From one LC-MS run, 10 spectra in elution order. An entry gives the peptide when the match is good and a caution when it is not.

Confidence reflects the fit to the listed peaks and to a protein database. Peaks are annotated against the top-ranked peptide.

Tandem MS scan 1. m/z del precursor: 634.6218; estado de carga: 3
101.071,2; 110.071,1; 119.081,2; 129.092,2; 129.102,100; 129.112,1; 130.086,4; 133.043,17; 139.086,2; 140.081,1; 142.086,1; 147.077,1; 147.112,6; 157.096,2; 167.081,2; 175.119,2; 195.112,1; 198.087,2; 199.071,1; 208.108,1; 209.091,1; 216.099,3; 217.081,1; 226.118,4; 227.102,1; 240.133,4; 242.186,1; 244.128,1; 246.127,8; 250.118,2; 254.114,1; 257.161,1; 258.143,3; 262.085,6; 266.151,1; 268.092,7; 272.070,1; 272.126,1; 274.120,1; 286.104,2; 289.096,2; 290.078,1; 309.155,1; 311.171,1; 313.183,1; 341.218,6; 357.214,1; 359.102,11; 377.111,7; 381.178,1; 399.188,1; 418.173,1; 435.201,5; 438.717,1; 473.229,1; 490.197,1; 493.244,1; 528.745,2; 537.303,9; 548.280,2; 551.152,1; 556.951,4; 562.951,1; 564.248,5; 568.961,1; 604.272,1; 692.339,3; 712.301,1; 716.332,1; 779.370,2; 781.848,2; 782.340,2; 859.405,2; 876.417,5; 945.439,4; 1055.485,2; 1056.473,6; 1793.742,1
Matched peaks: {"147.11": "y1 +K", "435.20": "y3 +C[+57.0215]Q", "564.25": "y4 +E", "692.34": "y5 +K", "779.37": "y6 +S", "876.42": "y7 +P", "438.72": "y7^2", "242.19": "b2 +IK", "357.21": "b3 +D", "129.10": "y1-H2O", "130.09": "y1-NH3", "257.16": "y2-H2O", "258.14": "y2-NH3", "418.17": "y3-NH3", "381.18": "y6-H2O^2", "859.41": "y7-NH3", "945.44": "y8-H3PO4", "473.23": "y8-H3PO4^2", "781.85": "y13-H3PO4^2", "101.07": "immonium Q", "133.04": "immonium C(cam)"}
Interpretation: IKDTC[+57.0215]IQS[+79.9663]PSKEC[+57.0215]QK
Posterior probability: 0.99

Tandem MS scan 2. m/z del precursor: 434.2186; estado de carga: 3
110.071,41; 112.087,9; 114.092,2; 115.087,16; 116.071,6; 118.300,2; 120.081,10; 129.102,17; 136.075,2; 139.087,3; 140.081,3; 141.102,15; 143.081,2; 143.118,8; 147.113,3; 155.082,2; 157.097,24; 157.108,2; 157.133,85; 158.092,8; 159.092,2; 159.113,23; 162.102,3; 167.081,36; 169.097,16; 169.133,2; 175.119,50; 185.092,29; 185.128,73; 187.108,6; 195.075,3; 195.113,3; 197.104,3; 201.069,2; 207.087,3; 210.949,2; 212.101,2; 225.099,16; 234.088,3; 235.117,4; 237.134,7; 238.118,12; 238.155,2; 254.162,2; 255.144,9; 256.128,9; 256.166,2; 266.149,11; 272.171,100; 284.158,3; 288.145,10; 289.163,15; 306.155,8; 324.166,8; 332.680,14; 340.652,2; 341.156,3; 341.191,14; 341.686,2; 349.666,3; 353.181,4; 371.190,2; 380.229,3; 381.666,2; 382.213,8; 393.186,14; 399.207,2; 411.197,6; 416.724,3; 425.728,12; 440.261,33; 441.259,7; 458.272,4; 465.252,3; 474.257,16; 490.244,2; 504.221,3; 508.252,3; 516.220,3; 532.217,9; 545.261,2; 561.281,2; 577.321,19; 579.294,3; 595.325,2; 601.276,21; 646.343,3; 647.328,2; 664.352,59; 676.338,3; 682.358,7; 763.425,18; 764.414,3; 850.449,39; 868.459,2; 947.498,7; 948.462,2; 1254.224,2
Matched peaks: {"175.12": "y1 +R", "272.17": "y2 +P", "381.67": "y6^2", "185.13": "b2 +LA", "256.17": "b3 +A", "382.21": "b8^2", "157.11": "y1-H2O", "158.09": "y1-NH3", "254.16": "y2-H2O", "255.14": "y2-NH3", "341.19": "y3-H3PO4", "440.26": "y4-H3PO4", "577.32": "y5-H3PO4", "289.16": "y5-H3PO4^2", "664.35": "y6-H3PO4", "332.68": "y6-H3PO4^2", "763.43": "y7-H3PO4", "850.45": "y8-H3PO4", "425.73": "y8-H3PO4^2", "947.50": "y9-H3PO4", "474.26": "y9-H3PO4^2", "238.16": "b3-H2O", "157.13": "a2", "115.09": "internal-AA-CO", "141.10": "internal-AP-CO", "143.08": "internal-AA", "157.10": "internal-PS-CO", "159.11": "internal-SV-CO", "167.08": "internal-PS-H2O", "169.10": "internal-AP", "185.09": "internal-PS", "187.11": "internal-SV", "197.10": "internal-SH-CO", "207.09": "internal-SH-H2O", "225.10": "internal-SH", "237.13": "internal-HV", "238.12": "internal-APS-H2O", "256.13": "internal-APS", "266.15": "internal-PSV-H2O", "284.16": "internal-PSV", "306.16": "internal-VSH-H2O", "324.17": "internal-VSH", "371.19": "internal-PSVS", "411.20": "internal-SVSH", "508.25": "internal-PSVSH", "110.07": "immonium H", "112.09": "immonium R-NH3"}
Interpretation: LAAPSVSHVS[+79.9663]PR
Posterior probability: 0.95

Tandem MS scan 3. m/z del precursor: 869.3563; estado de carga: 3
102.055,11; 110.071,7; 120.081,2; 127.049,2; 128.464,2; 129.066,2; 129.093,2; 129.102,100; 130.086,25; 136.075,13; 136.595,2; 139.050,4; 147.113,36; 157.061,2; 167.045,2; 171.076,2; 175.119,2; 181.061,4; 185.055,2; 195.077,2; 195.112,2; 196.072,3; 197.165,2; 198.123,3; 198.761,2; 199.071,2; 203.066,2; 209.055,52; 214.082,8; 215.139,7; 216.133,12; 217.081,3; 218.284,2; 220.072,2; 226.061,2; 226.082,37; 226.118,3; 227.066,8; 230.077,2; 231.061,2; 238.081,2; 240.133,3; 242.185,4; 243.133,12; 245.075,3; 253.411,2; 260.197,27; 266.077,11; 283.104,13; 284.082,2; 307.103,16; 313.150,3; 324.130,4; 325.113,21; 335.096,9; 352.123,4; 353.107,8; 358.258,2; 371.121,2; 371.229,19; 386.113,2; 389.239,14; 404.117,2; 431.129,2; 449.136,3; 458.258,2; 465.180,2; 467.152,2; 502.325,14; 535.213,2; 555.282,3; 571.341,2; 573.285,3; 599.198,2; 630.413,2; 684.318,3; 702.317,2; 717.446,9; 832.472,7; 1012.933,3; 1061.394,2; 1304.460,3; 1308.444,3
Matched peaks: {"147.11": "y1 +K", "260.20": "y2 +L", "389.24": "y3 +E", "502.33": "y4 +I", "630.41": "y5 +K", "717.45": "y6 +S", "832.47": "y7 +D", "226.08": "b2 +[-17.0265]-QN", "283.10": "b3 +G", "599.20": "b6 +SND", "129.10": "y1-H2O", "130.09": "y1-NH3", "242.19": "y2-H2O", "371.23": "y3-H2O", "209.06": "b2-NH3", "266.08": "b3-NH3", "352.12": "b4-H2O", "353.11": "b4-NH3", "467.15": "b5-NH3", "1304.46": "b12-H3PO4", "185.06": "internal-DS-H2O", "198.12": "internal-SK-H2O", "203.07": "internal-DS", "215.14": "internal-IE-CO", "216.13": "internal-SK", "217.08": "internal-ED-CO", "227.07": "internal-ED-H2O", "230.08": "internal-ND", "243.13": "internal-IE", "245.08": "internal-ED", "458.26": "internal-SKIE", "102.06": "immonium E", "136.08": "immonium Y"}
Interpretation: [-17.0265]-QNGSNDSDRYS[+79.9663]DNEEDSKIELK
Posterior probability: 0.50
Runners-up: [-17.0265]-QNGSNDS[+79.9663]DRYSDNEEDSKIELK [0.45]

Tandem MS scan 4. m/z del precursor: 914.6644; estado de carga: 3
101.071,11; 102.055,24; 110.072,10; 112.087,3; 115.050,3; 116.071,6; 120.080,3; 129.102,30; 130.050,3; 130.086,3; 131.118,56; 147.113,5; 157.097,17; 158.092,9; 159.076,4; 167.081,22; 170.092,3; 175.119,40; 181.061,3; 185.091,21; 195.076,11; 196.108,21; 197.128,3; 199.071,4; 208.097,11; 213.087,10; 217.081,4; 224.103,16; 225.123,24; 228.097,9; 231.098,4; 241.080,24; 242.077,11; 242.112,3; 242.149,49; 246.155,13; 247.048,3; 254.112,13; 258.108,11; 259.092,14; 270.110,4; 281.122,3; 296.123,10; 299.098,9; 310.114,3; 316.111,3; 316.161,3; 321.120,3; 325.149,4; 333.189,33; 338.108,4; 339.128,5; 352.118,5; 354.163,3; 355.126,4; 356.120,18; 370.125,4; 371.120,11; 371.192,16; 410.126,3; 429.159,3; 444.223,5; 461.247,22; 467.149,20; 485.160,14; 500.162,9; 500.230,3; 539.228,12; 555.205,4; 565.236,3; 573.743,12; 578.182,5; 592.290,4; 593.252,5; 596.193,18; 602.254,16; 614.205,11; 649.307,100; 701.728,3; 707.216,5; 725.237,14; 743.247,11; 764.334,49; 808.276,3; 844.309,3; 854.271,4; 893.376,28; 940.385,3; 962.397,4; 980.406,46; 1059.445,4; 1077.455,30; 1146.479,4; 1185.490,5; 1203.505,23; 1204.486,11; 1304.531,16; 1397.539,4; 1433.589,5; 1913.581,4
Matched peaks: {"175.12": "y1 +R", "246.16": "y2 +A", "333.19": "y3 +S", "461.25": "y4 +Q", "592.29": "y5 +M", "649.31": "y6 +G", "764.33": "y7 +D", "893.38": "y8 +E", "980.41": "y9 +S", "1077.46": "y10 +P", "539.23": "y10^2", "242.15": "b2 +LQ", "371.19": "b3 +E", "500.23": "b4 +E", "158.09": "y1-NH3", "316.16": "y3-NH3", "444.22": "y4-NH3", "962.40": "y9-H2O", "1059.45": "y10-H2O", "1146.48": "y11-H3PO4", "573.74": "y11-H3PO4^2", "1203.51": "y12-H3PO4", "602.25": "y12-H3PO4^2", "1433.59": "y14-H3PO4", "225.12": "b2-NH3", "354.16": "b3-NH3", "115.05": "internal-GG", "157.10": "internal-PS-CO", "159.08": "internal-TG", "167.08": "internal-PS-H2O", "185.09": "internal-PS", "199.07": "internal-SE-H2O", "213.09": "internal-ET-H2O", "217.08": "internal-SE", "231.10": "internal-ET", "241.08": "internal-EE-H2O", "258.11": "internal-QE", "259.09": "internal-EE", "316.11": "internal-EEG", "429.16": "internal-PSED", "101.07": "immonium Q", "102.06": "immonium E", "112.09": "immonium R-NH3"}
Interpretation: LQEEGGGS[+79.9663]DEEETGS[+79.9663]PSEDGMQSAR
Posterior probability: 0.99

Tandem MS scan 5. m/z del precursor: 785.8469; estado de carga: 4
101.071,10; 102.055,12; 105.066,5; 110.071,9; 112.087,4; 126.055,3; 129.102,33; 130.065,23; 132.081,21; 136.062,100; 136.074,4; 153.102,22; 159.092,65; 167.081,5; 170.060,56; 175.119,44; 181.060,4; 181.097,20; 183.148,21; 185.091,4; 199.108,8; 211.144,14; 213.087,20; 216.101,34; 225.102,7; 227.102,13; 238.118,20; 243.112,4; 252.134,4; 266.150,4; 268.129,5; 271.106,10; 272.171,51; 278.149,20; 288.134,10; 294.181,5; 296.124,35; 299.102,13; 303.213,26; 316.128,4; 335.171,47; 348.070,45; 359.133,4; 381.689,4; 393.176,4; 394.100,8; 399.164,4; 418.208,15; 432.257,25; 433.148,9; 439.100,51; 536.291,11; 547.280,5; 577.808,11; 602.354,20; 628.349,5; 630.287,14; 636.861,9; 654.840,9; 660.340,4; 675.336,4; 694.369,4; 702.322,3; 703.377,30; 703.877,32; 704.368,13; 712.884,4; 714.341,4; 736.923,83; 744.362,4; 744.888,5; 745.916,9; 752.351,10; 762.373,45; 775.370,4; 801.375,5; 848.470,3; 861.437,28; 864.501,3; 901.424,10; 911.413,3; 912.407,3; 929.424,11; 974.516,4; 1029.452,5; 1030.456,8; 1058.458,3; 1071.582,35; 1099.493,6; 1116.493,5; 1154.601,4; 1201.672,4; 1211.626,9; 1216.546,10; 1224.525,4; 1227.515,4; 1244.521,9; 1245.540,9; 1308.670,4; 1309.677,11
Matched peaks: {"175.12": "y1 +R", "303.21": "y2 +K", "432.26": "y3 +E", "547.28": "y4 +D", "675.34": "y5 +Q", "762.37": "y6 +S", "381.69": "y6^2", "861.44": "y7 +V", "974.52": "y8 +L", "1071.58": "y9 +P", "536.29": "y9^2", "418.21": "y10^3 +T[+79.9663]", "752.35": "y13^2 +PPG", "316.13": "b2 +WE", "702.32": "b5 +ETR", "1029.45": "b8 +TPE", "1116.49": "b9 +S", "744.36": "y6-H2O", "1154.60": "y10-H3PO4", "577.81": "y10-H3PO4^2", "1211.63": "y11-H3PO4", "1308.67": "y12-H3PO4", "654.84": "y12-H3PO4^2", "703.38": "y13-H3PO4^2", "393.18": "b6-H2O^2", "1227.52": "b10-NH3", "1224.53": "b21-H2O^2", "288.13": "a2", "252.13": "internal-PPG", "394.10": "internal-PDT[+79.9663]", "433.15": "internal-T[+79.9663]PPG", "101.07": "immonium Q", "102.06": "immonium E", "112.09": "immonium R-NH3", "159.09": "immonium W", "703.88": "y13-H3PO4^2 isotope"}
Interpretation: WEETRTPESQPDT[+79.9663]PPGT[+79.9663]PLVSQDEKR
Posterior probability: 0.95

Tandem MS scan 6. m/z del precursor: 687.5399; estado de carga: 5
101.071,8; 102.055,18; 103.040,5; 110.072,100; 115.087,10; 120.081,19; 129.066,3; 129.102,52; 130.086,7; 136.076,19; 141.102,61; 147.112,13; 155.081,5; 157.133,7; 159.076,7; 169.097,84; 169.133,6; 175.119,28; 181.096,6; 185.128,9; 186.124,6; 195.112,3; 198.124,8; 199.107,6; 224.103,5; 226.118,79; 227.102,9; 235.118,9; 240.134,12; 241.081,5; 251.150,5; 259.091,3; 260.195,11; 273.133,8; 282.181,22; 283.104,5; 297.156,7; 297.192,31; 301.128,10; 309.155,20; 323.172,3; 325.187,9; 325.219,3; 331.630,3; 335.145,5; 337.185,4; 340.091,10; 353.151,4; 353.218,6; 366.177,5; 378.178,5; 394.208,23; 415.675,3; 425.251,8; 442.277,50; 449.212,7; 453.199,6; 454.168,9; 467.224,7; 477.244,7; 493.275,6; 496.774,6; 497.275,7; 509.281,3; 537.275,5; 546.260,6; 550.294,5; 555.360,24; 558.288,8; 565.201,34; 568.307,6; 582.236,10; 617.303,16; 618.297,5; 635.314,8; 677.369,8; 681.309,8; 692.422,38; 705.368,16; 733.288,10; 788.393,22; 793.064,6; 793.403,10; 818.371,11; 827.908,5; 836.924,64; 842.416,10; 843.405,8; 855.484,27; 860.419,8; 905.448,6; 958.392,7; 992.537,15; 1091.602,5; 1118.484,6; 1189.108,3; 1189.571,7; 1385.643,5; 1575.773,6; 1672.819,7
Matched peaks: {"175.12": "y1 +R", "442.28": "y4 +PVA", "555.36": "y5 +L", "692.42": "y6 +H", "855.48": "y7 +Y", "992.54": "y8 +H", "496.77": "y8^2", "1091.60": "y9 +V", "1575.77": "y13", "788.39": "y13^2", "1672.82": "y14 +P", "836.92": "y14^2", "558.29": "y14^3", "905.45": "y15^2 +H", "1189.11": "y21^2", "793.06": "y21^3", "159.08": "b2 +AS", "340.09": "b3 +T[+79.9663]", "565.20": "b5 +PQ", "733.29": "b7 +PA", "958.39": "b10 +PAG", "860.42": "b25^3", "425.25": "y4-NH3", "827.91": "y14-H2O^2", "467.22": "b5-H3PO4", "635.31": "b7-H3PO4", "226.12": "internal-PAG", "240.13": "internal-APA", "282.18": "internal-PAL", "297.16": "internal-QPA", "323.17": "internal-PQP", "325.19": "internal-PAGV", "337.19": "internal-PAPA", "353.22": "internal-PALA", "366.18": "internal-EVH", "394.21": "internal-PQPA", "453.20": "internal-PPEE", "493.28": "internal-PAPAGV", "568.31": "internal-PALASQ", "582.24": "internal-PPEEE", "681.31": "internal-PPEEEV", "101.07": "immonium Q", "102.06": "immonium E", "110.07": "immonium H", "136.08": "immonium Y", "497.28": "y8^2 isotope", "793.40": "y21^3 isotope"}
Interpretation: AST[+79.9663]PQPAPAGVPALASQHPPEEEVHYHLPVAR
Posterior probability: 0.90
Runners-up: AS[+79.9663]TPQPAPAGVPALASQHPPEEEVHYHLPVAR [0.05]

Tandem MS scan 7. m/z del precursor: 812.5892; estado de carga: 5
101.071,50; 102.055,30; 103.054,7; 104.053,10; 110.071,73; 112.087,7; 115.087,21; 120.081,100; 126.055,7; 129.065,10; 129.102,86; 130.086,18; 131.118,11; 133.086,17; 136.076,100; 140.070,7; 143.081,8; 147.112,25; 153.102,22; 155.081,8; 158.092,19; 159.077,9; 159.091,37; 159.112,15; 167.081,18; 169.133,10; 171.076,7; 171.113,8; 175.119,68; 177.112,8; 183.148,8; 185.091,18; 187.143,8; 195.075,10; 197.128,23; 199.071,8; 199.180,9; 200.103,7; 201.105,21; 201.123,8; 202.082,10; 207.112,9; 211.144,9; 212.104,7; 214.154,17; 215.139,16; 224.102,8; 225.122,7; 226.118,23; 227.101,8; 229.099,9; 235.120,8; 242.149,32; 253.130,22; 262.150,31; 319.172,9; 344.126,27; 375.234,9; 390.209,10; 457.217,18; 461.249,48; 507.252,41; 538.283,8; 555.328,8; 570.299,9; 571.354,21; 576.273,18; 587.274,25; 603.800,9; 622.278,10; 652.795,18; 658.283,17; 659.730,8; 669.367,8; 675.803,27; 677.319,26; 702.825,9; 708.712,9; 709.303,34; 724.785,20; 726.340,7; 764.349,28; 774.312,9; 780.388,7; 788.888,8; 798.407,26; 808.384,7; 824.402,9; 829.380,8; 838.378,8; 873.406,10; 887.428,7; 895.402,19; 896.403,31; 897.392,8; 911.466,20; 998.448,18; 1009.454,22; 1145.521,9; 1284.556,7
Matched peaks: {"175.12": "y1 +R", "262.15": "y2 +S", "319.17": "y3 +G", "390.21": "y4 +A", "461.25": "y5 +A", "576.27": "y6 +D", "677.32": "y7 +T", "764.35": "y8 +S", "998.45": "y10 +SF", "587.27": "b10^2", "652.80": "b11^2 +M", "158.09": "y1-NH3", "538.28": "b10-H3PO4^2", "603.80": "b11-H3PO4^2", "838.38": "b15-NH3^2", "873.41": "b16-H2O^2", "200.10": "internal-AAG", "344.13": "internal-PMD", "658.28": "internal-PMDSNL", "101.07": "immonium Q", "104.05": "immonium M", "110.07": "immonium H", "112.09": "immonium R-NH3", "120.08": "immonium F"}
Interpretation: IRSTST[+79.9663]PNVHMVSTTAPMDSNLIQLTGQSFSTDAAGSR
Posterior probability: 0.40
Runners-up: IRSTS[+79.9663]TPNVHMVSTTAPMDSNLIQLTGQSFSTDAAGSR [0.20]; IRS[+79.9663]TSTPNVHMVSTTAPMDSNLIQLTGQSFSTDAAGSR [0.20]; IRST[+79.9663]STPNVHMVSTTAPMDSNLIQLTGQSFSTDAAGSR [0.10]

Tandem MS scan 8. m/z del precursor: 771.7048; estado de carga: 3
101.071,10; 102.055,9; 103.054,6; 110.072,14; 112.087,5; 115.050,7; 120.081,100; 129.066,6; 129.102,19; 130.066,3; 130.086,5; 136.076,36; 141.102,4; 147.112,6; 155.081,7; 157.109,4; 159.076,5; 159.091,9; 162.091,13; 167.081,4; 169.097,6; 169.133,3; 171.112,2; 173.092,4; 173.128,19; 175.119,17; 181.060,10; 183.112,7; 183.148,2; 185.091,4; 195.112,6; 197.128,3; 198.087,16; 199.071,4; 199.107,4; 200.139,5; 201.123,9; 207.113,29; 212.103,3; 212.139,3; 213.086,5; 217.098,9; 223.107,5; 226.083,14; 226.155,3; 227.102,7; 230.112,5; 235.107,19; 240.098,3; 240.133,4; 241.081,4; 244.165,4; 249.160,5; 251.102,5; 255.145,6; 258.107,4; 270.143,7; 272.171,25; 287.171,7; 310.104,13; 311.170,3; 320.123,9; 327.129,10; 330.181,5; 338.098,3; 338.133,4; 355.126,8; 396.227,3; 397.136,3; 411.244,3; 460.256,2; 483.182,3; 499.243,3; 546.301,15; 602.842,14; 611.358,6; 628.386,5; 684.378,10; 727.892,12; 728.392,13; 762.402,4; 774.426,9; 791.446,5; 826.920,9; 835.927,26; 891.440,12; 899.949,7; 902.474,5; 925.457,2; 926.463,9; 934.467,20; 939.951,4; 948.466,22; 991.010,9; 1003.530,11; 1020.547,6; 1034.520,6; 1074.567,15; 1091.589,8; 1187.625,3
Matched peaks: {"175.12": "y1 +R", "272.17": "y2 +P", "628.39": "y5 +SLR", "791.45": "y6 +Y", "396.23": "y6^2", "460.26": "y7^2 +Q", "1020.55": "y8 +T", "1091.59": "y9 +A", "546.30": "y9^2", "602.84": "y10^2 +I", "684.38": "y11^2 +Y", "727.89": "y12^2 +S", "939.95": "y15^2 +QES[+79.9663]", "235.11": "b2 +FS", "157.11": "y1-H2O", "255.15": "y2-NH3", "411.24": "y3-NH3", "611.36": "y5-NH3", "774.43": "y6-NH3", "902.47": "y7-NH3", "1003.53": "y8-NH3", "1074.57": "y9-NH3", "762.40": "y13-H3PO4^2", "826.92": "y14-H3PO4^2", "934.47": "y16-H3PO4^2", "991.01": "y17-H3PO4^2", "1034.52": "y18-H3PO4^2", "217.10": "b2-H2O", "330.18": "b3-H2O", "207.11": "a2", "155.08": "internal-AT-H2O", "173.09": "internal-AT", "173.13": "internal-SL-CO", "183.11": "internal-SL-H2O", "201.12": "internal-SL", "212.10": "internal-TQ-H2O", "223.11": "internal-SY-CO", "230.11": "internal-TQ", "240.10": "internal-QE-H2O", "251.10": "internal-SY", "258.11": "internal-QE", "101.07": "immonium Q", "102.06": "immonium E", "112.09": "immonium R-NH3", "120.08": "immonium F", "136.08": "immonium Y", "728.39": "y12^2 isotope"}
Interpretation: FSLSQES[+79.9663]SYIATQYSLRPR
Posterior probability: 0.75
Runners-up: FSLS[+79.9663]QESSYIATQYSLRPR [0.20]

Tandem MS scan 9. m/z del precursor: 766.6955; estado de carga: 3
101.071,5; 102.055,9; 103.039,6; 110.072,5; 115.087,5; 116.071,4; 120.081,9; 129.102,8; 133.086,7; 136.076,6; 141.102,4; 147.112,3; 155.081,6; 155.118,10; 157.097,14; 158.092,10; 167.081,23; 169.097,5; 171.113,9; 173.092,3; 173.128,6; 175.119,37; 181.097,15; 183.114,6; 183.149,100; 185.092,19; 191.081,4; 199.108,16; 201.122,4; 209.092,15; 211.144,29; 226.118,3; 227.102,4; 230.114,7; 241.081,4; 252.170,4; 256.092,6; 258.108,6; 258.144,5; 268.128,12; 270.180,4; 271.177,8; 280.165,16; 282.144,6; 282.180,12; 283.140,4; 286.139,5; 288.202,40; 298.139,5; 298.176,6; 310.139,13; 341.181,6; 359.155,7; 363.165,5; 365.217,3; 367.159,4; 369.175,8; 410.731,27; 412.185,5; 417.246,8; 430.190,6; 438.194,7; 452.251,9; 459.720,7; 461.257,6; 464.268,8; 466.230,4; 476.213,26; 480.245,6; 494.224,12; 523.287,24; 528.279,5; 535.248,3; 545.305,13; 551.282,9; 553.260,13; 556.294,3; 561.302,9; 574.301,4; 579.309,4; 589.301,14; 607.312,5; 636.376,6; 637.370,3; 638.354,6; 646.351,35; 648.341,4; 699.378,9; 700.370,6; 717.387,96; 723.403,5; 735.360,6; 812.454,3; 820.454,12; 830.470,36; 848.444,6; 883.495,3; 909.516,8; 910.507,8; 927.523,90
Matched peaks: {"175.12": "y1 +R", "288.20": "y2 +L", "417.25": "y3 +E", "545.31": "y4 +Q", "646.35": "y5 +T", "717.39": "y6 +A", "830.47": "y7 +I", "927.52": "y8 +P", "464.27": "y8^2", "227.10": "b2 +EP", "158.09": "y1-NH3", "271.18": "y2-NH3", "528.28": "y4-NH3", "699.38": "y6-H2O", "700.37": "y6-NH3", "812.45": "y7-H2O", "909.52": "y8-H2O", "910.51": "y8-NH3", "209.09": "b2-H2O", "310.14": "b3-H3PO4", "494.22": "b5-H3PO4", "607.31": "b6-H3PO4", "102.06": "a1", "199.11": "a2", "155.08": "internal-AT-H2O", "157.10": "internal-PS-CO", "167.08": "internal-PS-H2O", "173.09": "internal-AT", "173.13": "internal-SI-CO", "183.11": "internal-SI-H2O", "183.15": "internal-LP-CO", "185.09": "internal-PS", "201.12": "internal-SI", "211.14": "internal-LP", "230.11": "internal-TQ", "258.11": "internal-QE", "280.17": "internal-PSI-H2O", "282.18": "internal-PIA", "298.18": "internal-PSI", "359.16": "internal-TQE", "430.19": "internal-ATQE", "101.07": "immonium Q"}
Interpretation: EPT[+79.9663]PSIASDIS[+79.9663]LPIATQELR
Posterior probability: 0.30
Runners-up: EPT[+79.9663]PSIAS[+79.9663]DISLPIATQELR [0.30]; EPTPSIAS[+79.9663]DIS[+79.9663]LPIATQELR [0.20]; EPTPS[+79.9663]IASDIS[+79.9663]LPIATQELR [0.10]

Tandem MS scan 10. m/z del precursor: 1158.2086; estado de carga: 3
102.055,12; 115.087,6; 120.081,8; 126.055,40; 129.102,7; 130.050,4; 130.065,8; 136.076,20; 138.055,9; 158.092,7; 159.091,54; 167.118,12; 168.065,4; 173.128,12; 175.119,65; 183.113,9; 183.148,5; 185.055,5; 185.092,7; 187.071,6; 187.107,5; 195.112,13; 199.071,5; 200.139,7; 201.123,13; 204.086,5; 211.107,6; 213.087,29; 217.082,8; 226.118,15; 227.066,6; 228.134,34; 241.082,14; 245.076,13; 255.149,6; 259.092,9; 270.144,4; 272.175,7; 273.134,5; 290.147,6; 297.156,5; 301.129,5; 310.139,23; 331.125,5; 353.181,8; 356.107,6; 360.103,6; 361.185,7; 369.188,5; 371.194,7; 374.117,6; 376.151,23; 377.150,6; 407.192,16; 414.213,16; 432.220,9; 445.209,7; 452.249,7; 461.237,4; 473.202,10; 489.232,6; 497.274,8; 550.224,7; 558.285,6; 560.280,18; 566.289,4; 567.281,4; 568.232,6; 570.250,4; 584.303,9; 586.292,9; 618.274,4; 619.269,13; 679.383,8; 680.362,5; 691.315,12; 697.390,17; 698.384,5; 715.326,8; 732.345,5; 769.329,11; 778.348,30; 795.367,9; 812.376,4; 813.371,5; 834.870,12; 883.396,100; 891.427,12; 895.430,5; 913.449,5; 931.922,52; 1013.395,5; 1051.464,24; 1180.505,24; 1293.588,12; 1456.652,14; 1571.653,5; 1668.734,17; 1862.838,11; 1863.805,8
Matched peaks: {"175.12": "y1 +R", "290.15": "y2 +D", "361.19": "y3 +A", "432.22": "y4 +A", "560.28": "y6 +GA", "691.32": "y7 +M", "778.35": "y8 +S", "891.43": "y9 +L", "1051.46": "y10 +C[+57.0215]", "1180.51": "y11 +E", "1293.59": "y12 +L", "1456.65": "y13 +Y", "1668.73": "y15 +PD", "834.87": "y15^2", "883.40": "y16^2 +P", "1862.84": "y17 +P", "931.92": "y17^2", "201.12": "b2 +SI", "568.23": "b5 +S[+79.9663]TV", "795.37": "b7 +NL", "158.09": "y1-NH3", "414.21": "y4-H2O", "183.11": "b2-H2O", "270.14": "b3-H3PO4", "371.19": "b4-H3PO4", "550.22": "b5-H2O", "584.30": "b6-H3PO4", "697.39": "b7-H3PO4", "173.13": "a2", "167.12": "internal-PP-CO", "185.09": "internal-PD-CO", "187.07": "internal-AD", "187.11": "internal-SV", "195.11": "internal-PP", "199.07": "internal-SE-H2O", "200.14": "internal-NL-CO", "213.09": "internal-PD", "217.08": "internal-SE", "228.13": "internal-NL", "310.14": "internal-PPD", "331.13": "internal-SEN", "376.15": "internal-PDY", "407.19": "internal-PPPD", "473.20": "internal-PPDY", "489.23": "internal-PDYL", "618.27": "internal-PDYLE", "715.33": "internal-PPDYLE", "102.06": "immonium E", "136.08": "immonium Y"}
Interpretation: SIS[+79.9663]TVNLSENSSVVIPPPDYLEC[+57.0215]LSMGAAADR
Posterior probability: 0.80
Runners-up: S[+79.9663]ISTVNLSENSSVVIPPPDYLEC[+57.0215]LSMGAAADR [0.10]; SIST[+79.9663]VNLSENSSVVIPPPDYLEC[+57.0215]LSMGAAADR [0.10]

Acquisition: Organism of origin: Homo sapiens. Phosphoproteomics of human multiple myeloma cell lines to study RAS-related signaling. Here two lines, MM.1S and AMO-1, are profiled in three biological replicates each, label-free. Sample conditions: health: multiple myeloma; strain: MM.1S; extract: phosphopeptide enrichment (Fe3+-IMAC). Cleavage enzyme: trypsin. Setup: Q Exactive Plus, HCD.